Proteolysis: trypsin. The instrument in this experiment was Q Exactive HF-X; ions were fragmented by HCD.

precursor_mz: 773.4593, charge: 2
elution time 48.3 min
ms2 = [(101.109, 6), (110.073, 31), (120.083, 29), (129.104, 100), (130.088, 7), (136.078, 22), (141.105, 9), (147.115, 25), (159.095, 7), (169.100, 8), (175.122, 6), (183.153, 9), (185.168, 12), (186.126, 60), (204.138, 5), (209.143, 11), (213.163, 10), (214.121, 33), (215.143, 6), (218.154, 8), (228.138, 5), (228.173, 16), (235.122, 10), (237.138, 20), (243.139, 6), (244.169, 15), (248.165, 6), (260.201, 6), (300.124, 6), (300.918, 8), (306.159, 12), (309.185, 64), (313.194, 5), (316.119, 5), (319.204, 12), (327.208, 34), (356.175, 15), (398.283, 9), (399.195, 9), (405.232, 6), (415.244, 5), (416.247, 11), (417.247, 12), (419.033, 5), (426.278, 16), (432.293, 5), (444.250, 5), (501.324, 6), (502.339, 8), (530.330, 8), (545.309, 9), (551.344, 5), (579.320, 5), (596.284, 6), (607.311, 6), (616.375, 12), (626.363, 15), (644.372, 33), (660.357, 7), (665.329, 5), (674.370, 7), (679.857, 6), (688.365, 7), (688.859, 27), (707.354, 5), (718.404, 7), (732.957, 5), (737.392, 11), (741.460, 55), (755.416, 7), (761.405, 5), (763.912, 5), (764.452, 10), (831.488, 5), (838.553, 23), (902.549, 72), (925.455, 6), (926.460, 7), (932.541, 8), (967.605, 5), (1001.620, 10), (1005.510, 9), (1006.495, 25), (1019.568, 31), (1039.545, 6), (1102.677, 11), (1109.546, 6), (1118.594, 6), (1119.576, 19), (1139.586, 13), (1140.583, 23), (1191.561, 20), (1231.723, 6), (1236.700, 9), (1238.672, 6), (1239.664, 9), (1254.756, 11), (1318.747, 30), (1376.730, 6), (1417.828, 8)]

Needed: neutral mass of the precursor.
It comes to 1544.904 Da, via (m/z − 1.00728) × 2.

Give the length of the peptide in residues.
14 amino acid residues.

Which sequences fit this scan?
KVSETVPIIM(+15.99)LTAK
P(correct): 0.99

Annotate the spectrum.
* 101.109 = a(1)
* 129.104 = y(1)-H2O
* 130.088 = y(1)-NH3
* 147.115 = y(1)
* 218.154 = y(2)
* 228.173 = b(2)
* 319.204 = y(3)
* 444.250 = b(4)
* 579.320 = y(5)
* 616.375 = a(6)
* 626.363 = b(6)-H2O
* 644.372 = b(6)
* 741.460 = p-CH4SO 2+
* 764.452 = p-H2O 2+
* 838.553 = y(8)-CH4SO
* 902.549 = y(8)
* 1001.620 = y(9)
* 1102.677 = y(10)
* 1231.723 = y(11)
* 1318.747 = y(12)
* 1417.828 = y(13)

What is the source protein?
Response regulator transcription factor (RAK27_01165, A0AAW9K1J1, Carnobacterium maltaromaticum), residues 70 to 83.

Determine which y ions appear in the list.
y1, y2, y3, y5, y8, y9, y10, y11, y12 and y13.

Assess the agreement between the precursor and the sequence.
Calculated m/z 773.4497 implies an error of +12.5 ppm.

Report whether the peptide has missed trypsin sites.
Count: 1. Location: after K1.